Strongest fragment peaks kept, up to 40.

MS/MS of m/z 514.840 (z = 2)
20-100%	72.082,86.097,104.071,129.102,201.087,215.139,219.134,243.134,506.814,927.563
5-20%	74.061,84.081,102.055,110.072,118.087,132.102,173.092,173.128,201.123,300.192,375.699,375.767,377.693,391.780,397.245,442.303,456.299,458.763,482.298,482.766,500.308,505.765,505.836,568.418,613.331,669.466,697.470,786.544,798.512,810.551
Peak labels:
mz,ion
118.087,y1 +V
219.134,y2 +T
786.544,y7
243.134,b2 +IE
697.470,b6
810.551,b7 +I
456.299,b8²⁺ +T
201.123,y2-H2O
482.298,b4-NH3
215.139,a2
669.466,a6
505.836,prec-H2O²⁺
72.082,Imm-V
74.061,Imm-T
84.081,Imm-K-NH3
86.097,Imm-L/I
102.055,Imm-E
Proposed peptide: IEKKVVITV (firm, 99%)
Elemental formula: C48H89N11O13
Matched intensity: 60%
Bond coverage: 4 of 8
Protein: Rab GTPase-activating protein 1-like (RABGAP1L, Q5R372)
Taxon: Homo sapiens
Measured neutral mass: 1027.665 Da

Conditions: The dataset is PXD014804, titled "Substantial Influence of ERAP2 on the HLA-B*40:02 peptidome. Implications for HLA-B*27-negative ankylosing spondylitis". organism=Homo sapiens. Experimental condition: strain: HMy2.C1R transfected with HLA-B*40:02; material: B lymphoblastoid cells; extract: HLA class I-bound peptides (W6/32 immunoaffinity, acid elution). These are peptides measured without any protease digest. For these measurements the instrument was Q Exactive and fragmentation was done by HCD.